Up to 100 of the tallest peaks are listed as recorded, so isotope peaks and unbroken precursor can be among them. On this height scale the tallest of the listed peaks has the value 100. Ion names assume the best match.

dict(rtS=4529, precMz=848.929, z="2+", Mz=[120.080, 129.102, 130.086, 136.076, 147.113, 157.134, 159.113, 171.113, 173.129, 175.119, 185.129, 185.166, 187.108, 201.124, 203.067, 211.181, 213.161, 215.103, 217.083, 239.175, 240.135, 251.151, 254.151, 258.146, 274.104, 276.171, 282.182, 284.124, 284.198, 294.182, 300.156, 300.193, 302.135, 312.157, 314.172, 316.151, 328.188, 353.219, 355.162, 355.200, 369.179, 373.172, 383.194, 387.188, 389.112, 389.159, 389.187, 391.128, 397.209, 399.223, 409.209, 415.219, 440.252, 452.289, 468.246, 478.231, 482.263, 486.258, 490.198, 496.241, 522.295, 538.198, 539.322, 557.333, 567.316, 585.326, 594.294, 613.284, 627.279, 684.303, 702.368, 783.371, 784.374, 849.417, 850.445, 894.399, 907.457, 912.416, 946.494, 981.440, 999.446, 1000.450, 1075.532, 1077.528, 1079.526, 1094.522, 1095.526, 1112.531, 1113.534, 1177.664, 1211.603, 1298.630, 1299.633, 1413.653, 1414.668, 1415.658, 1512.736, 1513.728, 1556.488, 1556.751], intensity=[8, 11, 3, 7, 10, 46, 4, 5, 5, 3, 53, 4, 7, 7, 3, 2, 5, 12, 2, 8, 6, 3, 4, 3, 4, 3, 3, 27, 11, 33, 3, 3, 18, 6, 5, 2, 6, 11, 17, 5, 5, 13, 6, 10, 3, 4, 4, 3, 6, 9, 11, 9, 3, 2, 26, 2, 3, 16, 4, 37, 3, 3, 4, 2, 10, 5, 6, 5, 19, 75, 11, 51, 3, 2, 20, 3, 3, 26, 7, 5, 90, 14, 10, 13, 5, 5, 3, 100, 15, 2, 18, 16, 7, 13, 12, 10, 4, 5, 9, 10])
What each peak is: 1112.531 y10+, 999.446 y9+, 684.303 y6+, 185.129 b2+, 783.371 y7+, 157.134 a2+, 496.241 y4+, 294.182 y2+, 284.124 internal-VDS-H2O, 912.416 y8+, 468.246 b5-H2O+, 627.279 y5+, 1211.603 y11+, 302.135 internal-VDS, 1298.630 y12+, 486.258 b5+, 1113.534 y10+ isotope, 1000.450 y9+ isotope, 1413.653 y13+, 373.172 internal-SEVG, 1414.668 y13+ isotope, 215.103 internal-VD, 129.102 y1-H2O+, 284.198 b3+, 409.209 y3+, 147.113 y1+, 567.316 b6-H2O+, 415.219 internal-LVDS, 399.223 b4+, 120.080 imm(F), 187.108 internal-SV, 1299.633 y12+ isotope, 328.188 internal-LVD, 213.161 internal-LV, 1094.522 y10-H2O+, 1513.728 y14+ isotope, 981.440 y9-H2O+, 585.326 b6+, 1512.736 y14+, 159.113 internal-SV-CO, 185.166 internal-LV-CO, 894.399 y8-H2O+, 1095.526 y10-H2O+ isotope, 391.128 internal-GMSD, 784.374 y7+ isotope, 300.193 internal-SVL, 203.067 internal-DS, 276.171 y2-H2O+, 282.182 internal-SVL-H2O, 130.086 y1-NH3+, 316.151 internal-SEV, 557.333 a6+, 478.231 y4-H2O+, 217.083 internal-SE
Candidates:
1. ALVDSVLSEVGMSDFK	0.99
Share of listed intensity explained: 77%
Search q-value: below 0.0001
Precursor neutral mass: 1695.843 Da
Further peaks fit a co-eluting peptide: SLGEIGINNNDETIEMINWINR, charge 3, m/z 849.08; its peaks: 175.119 y1+, 201.124 b2+, 258.146 b3+, 387.188 b4+, 702.368 y5+, 946.494 y7+, 1075.532 y8+

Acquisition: The protease used was trypsin. Instrument: Q Exactive.